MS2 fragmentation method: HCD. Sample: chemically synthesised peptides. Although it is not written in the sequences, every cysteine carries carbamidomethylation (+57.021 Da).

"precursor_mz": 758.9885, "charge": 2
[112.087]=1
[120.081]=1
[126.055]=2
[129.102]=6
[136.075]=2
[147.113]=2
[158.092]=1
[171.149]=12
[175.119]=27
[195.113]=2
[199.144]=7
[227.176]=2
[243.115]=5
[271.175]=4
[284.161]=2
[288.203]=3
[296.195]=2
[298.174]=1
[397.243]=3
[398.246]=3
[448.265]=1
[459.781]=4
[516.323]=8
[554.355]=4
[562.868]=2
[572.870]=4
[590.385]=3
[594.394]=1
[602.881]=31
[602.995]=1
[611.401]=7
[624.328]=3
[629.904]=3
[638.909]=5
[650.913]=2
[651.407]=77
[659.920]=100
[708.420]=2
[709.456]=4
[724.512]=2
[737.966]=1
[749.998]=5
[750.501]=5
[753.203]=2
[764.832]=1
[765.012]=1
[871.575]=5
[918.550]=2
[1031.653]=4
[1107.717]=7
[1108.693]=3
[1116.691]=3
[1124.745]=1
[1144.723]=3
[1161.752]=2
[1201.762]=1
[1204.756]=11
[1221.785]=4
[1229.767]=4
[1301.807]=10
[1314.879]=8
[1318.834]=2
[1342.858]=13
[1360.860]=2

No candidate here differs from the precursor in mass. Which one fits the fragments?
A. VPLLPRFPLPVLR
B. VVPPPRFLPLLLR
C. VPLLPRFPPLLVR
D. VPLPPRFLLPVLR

B
Compare the matched b and y ions: 5 for A, 16 for B, 3 for C and 5 for D.

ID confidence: 99%
Peaks accounted for:
175.12: y1
288.20: y2
724.51: y6
871.58: y7
562.87: y9^2
1221.79: y10
611.40: y10^2
1318.83: y11
659.92: y11^2
709.46: y12^2
199.14: b2
296.20: b3
397.24: b7^2
1116.69: b10
1229.77: b11
1342.86: b12
158.09: y1-17
271.18: y2-17
594.39: y5-17
554.36: y9-17^2
1204.76: y10-17
602.88: y10-17^2
1301.81: y11-17
651.41: y11-17^2
171.15: a2
195.11: internal PP
227.18: internal LL
448.27: internal PPPR
708.42: internal PPPRFL
112.09: imm(R-17)
120.08: imm(F)